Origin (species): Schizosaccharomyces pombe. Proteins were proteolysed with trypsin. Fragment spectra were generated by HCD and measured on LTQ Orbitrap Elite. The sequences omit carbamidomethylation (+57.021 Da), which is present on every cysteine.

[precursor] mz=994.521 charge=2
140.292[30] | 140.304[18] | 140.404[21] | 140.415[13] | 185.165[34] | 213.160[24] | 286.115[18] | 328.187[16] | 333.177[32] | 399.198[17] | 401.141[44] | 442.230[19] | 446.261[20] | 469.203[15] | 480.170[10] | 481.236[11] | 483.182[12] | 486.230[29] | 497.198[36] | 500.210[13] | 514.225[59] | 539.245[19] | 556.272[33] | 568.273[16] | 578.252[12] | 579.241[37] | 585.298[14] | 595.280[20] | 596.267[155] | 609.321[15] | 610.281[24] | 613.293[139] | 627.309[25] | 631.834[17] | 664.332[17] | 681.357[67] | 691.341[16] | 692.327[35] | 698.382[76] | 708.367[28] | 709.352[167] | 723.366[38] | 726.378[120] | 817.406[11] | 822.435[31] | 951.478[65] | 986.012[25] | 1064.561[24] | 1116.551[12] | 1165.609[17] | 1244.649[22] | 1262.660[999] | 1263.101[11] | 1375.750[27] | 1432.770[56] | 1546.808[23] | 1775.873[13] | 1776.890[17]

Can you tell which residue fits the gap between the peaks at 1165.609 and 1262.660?
It works out to 97.051, which fits proline (P) (residue mass 97.053).

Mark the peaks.
185.165 a2 | 213.160 b2 | 286.115 int NNG | 328.187 b3 | 333.177 y3 | 399.198 int NNGI | 401.141 int DNNG | 442.230 b4 | 446.261 y4 | 539.245 b5-NH3 | 556.272 b5 | 585.298 a6 | 595.280 b6-H2O | 596.267 b6-NH3 | 609.321 y5 | 613.293 b6 | 631.834 y11(2+) | 698.382 a7 | 708.367 b7-H2O | 709.352 b7-NH3 | 723.366 y6 | 726.378 b7 | 822.435 y7 | 951.478 y8 | 986.012 prec-NH3(2+) | 1064.561 y9 | 1165.609 y10 | 1244.649 y11-H2O | 1262.660 y11 | 1375.750 y12 | 1432.770 y13 | 1546.808 y14 | 1775.873 y16 | 1776.890 y16 M+1

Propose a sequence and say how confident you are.
VIDNNGIPTIEVNYLGEK, confident

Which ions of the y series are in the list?
y3, y4, y5, y6, y7, y8, y9, y10, y11, y12, y13, y14 and y16.

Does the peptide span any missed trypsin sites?
There are none.

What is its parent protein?
Ribosome-associated molecular chaperone sks2 (sks2, Q10284), residues 96 to 113.

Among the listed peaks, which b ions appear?
b2, b3, b4, b5, b6 and b7.